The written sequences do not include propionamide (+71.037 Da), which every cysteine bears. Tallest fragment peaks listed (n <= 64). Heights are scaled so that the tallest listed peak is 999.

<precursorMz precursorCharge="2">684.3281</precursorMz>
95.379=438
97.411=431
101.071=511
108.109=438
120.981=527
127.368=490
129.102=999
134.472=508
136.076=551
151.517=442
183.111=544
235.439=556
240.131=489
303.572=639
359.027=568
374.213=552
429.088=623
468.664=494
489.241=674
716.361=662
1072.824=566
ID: [Gln->pyro-Glu]-QKGPEENLDQAR, probability 90%
Modifications: cyclisation to pyroglutamate on the N-terminus | Elemental formula: C56H90N18O22 | Calculated monoisotopic mass: 1366.6477 Da | Precursor error: -4.4 ppm | Share of listed intensity explained: 25% | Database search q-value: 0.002 | Protein match: Alpha-adducin (ADD1, A0A3Q1MTX3) | Protein positions: 614-625 | Taxon: Bos taurus
Peaks accounted for: 374.21 y(3)+ | 489.24 y(4)+ | 716.36 y(6)+ | 240.13 b(2)+ | 101.07 immonium Q

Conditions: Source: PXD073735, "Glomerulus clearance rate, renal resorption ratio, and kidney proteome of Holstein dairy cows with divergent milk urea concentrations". Taxonomy: Bos taurus. Sample conditions: strain: German Holstein; material: kidney cortex and medulla; medium: total mixed ration, 15% crude protein. The digesting enzyme was trypsin. The measurements were made on Q Exactive HF.